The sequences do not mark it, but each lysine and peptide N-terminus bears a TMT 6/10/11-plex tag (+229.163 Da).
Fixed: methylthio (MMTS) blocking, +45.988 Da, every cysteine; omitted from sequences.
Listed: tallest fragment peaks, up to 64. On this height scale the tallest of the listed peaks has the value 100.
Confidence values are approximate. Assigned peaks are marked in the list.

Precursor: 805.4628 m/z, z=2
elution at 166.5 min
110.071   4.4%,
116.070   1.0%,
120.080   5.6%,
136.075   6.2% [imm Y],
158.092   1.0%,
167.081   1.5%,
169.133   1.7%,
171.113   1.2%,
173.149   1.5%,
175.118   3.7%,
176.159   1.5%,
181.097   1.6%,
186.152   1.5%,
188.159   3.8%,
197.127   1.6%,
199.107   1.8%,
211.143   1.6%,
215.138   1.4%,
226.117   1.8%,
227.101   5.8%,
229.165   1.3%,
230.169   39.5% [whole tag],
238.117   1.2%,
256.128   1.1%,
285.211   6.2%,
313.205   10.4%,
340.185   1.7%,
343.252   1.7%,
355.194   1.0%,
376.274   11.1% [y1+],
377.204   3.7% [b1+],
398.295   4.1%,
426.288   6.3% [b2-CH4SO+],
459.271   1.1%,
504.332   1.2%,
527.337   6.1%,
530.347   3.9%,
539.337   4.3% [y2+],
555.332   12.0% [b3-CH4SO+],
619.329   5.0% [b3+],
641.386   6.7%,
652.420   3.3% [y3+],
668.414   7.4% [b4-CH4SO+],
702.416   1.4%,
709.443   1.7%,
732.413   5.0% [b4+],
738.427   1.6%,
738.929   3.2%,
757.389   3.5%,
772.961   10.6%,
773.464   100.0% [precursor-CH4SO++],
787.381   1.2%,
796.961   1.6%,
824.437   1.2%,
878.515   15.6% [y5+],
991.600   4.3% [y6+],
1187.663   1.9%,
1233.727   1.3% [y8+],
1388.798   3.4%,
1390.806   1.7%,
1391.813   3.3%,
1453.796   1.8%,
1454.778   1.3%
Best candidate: M(ox)LELPELYK
Probability correct: 0.99
Runners-up: none found
Chemical formula: C69[13C]8H126N12[15N]2O20S; Mass error: -5.7 ppm; Intensity explained: 63%; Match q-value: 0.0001; Protein match: CST complex subunit STN1 (Stn1, Q6AYD2); Species: Rattus norvegicus; Neutral mass: 1608.911 Da; Residues the ladder does not order: L2-E3, P5-E6

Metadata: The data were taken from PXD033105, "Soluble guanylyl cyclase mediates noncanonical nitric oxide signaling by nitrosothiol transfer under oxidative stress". Species listed for the study: Mus musculus and Rattus norvegicus. Proteolysis: trypsin. Recorded on Q Exactive HF.